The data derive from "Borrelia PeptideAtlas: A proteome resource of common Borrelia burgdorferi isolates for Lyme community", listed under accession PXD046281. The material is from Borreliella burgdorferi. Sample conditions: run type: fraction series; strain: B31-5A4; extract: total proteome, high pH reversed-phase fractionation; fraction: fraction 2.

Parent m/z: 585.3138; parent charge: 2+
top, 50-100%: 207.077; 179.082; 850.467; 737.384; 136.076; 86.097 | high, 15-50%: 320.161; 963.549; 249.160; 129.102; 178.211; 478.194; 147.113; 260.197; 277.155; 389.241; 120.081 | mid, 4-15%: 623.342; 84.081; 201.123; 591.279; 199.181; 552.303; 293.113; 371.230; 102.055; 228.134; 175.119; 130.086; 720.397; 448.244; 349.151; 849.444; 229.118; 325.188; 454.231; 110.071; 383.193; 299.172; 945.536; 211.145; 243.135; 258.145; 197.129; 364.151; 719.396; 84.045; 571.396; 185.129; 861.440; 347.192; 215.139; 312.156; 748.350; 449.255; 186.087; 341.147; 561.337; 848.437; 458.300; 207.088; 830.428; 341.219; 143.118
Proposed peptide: unidentified